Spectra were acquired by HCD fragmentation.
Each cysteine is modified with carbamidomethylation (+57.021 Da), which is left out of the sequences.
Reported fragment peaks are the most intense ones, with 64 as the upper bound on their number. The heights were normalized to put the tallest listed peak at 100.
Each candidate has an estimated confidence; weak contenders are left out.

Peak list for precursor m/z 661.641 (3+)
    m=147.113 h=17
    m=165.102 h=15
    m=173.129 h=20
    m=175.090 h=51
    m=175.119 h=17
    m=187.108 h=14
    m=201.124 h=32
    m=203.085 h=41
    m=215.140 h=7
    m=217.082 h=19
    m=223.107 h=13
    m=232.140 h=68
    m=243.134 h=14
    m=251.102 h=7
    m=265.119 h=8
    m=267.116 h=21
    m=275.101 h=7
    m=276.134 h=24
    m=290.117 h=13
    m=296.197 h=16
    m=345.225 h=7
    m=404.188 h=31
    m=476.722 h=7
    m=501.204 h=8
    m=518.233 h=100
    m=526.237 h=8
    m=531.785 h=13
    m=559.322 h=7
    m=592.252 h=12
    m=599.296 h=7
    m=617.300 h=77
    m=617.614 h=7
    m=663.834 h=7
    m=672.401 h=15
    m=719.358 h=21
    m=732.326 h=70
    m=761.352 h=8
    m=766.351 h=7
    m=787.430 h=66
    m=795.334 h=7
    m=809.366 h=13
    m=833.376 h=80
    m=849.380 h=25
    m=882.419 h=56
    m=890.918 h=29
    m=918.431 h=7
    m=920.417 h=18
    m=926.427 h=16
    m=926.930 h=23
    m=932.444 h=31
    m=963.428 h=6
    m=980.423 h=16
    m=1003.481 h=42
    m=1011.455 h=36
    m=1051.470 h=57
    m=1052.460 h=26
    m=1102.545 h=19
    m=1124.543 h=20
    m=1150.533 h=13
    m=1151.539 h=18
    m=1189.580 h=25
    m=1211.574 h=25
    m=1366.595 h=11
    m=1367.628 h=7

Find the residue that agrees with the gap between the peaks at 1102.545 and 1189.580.
The gap equals 87.035 and corresponds to serine (S), which has a residue mass of 87.032.

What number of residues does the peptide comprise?
It contains 19 residues.

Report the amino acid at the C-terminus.
The residue is arginine (R).

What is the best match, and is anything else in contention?
MASYFGHSVAVTDVNGDGR
Posterior probability: 99%
Alternatives: n/a

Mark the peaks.
173.129 → int. VT-CO
175.090 → a(2)
175.119 → y(1)
187.108 → int. SV
201.124 → int. VT
203.085 → b(2)
217.082 → int. TD
223.107 → int. SY-CO
232.140 → y(2)
251.102 → int. SY
290.117 → b(3)
404.188 → y(4)
501.204 → y(5)-NH3
518.233 → y(5)
526.237 → b(10)^2
599.296 → y(6)-H2O
617.300 → y(6)
732.326 → y(7)
833.376 → y(8)
890.918 → y(17)^2
926.427 → y(18)^2
926.930 → y(18)^2 M+1
932.444 → y(9)
980.423 → b(9)
1003.481 → y(10)
1051.470 → b(10)
1102.545 → y(11)
1150.533 → b(11)
1189.580 → y(12)